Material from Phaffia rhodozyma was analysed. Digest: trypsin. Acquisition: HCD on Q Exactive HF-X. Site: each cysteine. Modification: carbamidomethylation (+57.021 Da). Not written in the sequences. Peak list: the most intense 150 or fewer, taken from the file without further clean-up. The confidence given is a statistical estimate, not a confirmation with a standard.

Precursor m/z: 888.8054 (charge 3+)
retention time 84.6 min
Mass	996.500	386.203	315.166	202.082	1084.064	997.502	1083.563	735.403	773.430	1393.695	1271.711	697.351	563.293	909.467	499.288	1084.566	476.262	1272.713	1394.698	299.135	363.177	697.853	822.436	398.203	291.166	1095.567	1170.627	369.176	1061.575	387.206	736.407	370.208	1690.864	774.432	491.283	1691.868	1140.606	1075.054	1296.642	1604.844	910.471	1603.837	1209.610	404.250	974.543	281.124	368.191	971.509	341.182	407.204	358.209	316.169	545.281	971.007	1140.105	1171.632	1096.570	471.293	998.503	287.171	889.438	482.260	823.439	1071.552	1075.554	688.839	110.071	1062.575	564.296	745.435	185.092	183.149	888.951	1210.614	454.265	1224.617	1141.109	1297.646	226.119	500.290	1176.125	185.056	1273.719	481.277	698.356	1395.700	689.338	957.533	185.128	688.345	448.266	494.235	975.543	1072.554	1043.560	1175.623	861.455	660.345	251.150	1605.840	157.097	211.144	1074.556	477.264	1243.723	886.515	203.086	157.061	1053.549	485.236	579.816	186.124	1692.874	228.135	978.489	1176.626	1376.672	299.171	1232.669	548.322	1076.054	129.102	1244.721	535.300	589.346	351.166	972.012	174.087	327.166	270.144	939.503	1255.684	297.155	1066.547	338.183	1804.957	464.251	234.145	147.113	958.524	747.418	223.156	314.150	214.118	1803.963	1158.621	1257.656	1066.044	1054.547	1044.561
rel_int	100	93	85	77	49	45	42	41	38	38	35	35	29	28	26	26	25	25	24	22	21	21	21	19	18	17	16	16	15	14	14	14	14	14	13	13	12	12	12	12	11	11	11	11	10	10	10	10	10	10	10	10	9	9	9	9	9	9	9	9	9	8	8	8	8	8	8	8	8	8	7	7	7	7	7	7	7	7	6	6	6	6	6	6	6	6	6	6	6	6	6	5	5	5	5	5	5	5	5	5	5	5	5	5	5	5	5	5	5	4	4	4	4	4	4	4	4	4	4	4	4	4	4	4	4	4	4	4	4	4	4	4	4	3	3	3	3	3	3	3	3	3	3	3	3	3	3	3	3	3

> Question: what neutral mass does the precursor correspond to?
2663.394 Da. Working: subtract the proton mass 1.00728 from the m/z, then multiply by 3.

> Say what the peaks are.
147.11 y1 | 234.15 y2 | 291.17 y3 | 404.25 y4 | 491.28 y5 | 735.40 y7 | 822.44 y8 | 909.47 y9 | 996.50 y10 | 1095.57 y11 | 1209.61 y12 | 1296.64 y13 | 1393.70 y14 | 697.35 y14²⁺ | 1603.84 y16 | 1690.86 y17 | 1803.96 y18 | 971.01 y19²⁺ | 1083.56 y21²⁺ | 1140.11 y22²⁺ | 1175.62 y23²⁺ | 202.08 b2 | 315.17 b3 | 386.20 b4 | 499.29 b5 | 861.46 b8 | 974.54 b9 | 1061.58 b10 | 1158.62 b11 | 579.82 b11²⁺ | 1271.71 b12 | 129.10 y1-H2O | 978.49 y10-H2O | 1376.67 y14-NH3 | 688.35 y14-H2O²⁺ | 688.84 y14-NH3²⁺ | 1074.56 y21-H2O²⁺ | 1075.05 y21-NH3²⁺ | 185.06 b2-NH3 | 297.16 b3-H2O | 368.19 b4-H2O | 369.18 b4-NH3 | 481.28 b5-H2O | 482.26 b5-NH3 | 1043.56 b10-H2O | 174.09 a2 | 287.17 a3 | 358.21 a4 | 471.29 a5 | 1243.72 a12 | 157.10 internal SP-CO | 183.15 internal IP-CO | 185.09 internal SP | 185.13 internal LA | 186.12 internal NV-CO | 211.14 internal IP | 214.12 internal NV | 223.16 internal HI-CO | 226.12 internal PQ | 228.14 internal NL | 251.15 internal HI | 281.12 internal PSN-H2O | 299.14 internal PSN | 299.17 internal NLA | 338.18 internal HIS | 363.18 internal PQH | 398.20 internal PSNV | 476.26 internal IPQH | 485.24 internal PSNVS | 563.29 internal PQHIS | 660.35 internal PQHISP | 110.07 imm. H | 203.09 b2 isotope | 316.17 b3 isotope | 387.21 b4 isotope | 477.26 internal IPQH isotope | 500.29 b5 isotope | 564.30 internal PQHIS isotope | 689.34 y14-NH3²⁺ isotope | 697.85 y14²⁺ isotope | 698.36 y14²⁺ 2nd isotope | 736.41 y7 isotope | 823.44 y8 isotope | 910.47 y9 isotope | 971.51 y19²⁺ isotope | 972.01 y19²⁺ 2nd isotope | 975.54 b9 isotope | 997.50 y10 isotope | 998.50 y10 2nd isotope | 1044.56 b10-H2O isotope | 1062.58 b10 isotope | 1075.55 y21-NH3²⁺ isotope | 1076.05 y21-NH3²⁺ 2nd isotope | 1084.06 y21²⁺ isotope | 1084.57 y21²⁺ 2nd isotope | 1096.57 y11 isotope | 1140.61 y22²⁺ isotope | 1141.11 y22²⁺ 2nd isotope | 1176.13 y23²⁺ isotope | 1176.63 y23²⁺ 2nd isotope | 1210.61 y12 isotope | 1244.72 a12 isotope | 1272.71 b12 isotope | 1273.72 b12 2nd isotope | 1297.65 y13 isotope | 1394.70 y14 isotope | 1395.70 y14 2nd isotope | 1604.84 y16 isotope | 1605.84 y16 2nd isotope | 1691.87 y17 isotope | 1692.87 y17 2nd isotope | 1804.96 y18 isotope

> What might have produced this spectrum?
* SNLAIPQHISPLPSNVSSSPFSLGSK (confidence 99%)

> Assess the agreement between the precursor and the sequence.
By calculation the m/z is 888.8046, which means an error of +0.9 ppm.

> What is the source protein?
FOG: RCC1 domain (A0A0F7SFM5), residues 594 to 619.

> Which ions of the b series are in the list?
b2, b3, b4, b5, b8, b9, b10, b11 and b12.

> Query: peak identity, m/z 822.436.
m/z 822.436 is y8: the last 8 residues (SPFSLGSK), charge 1+.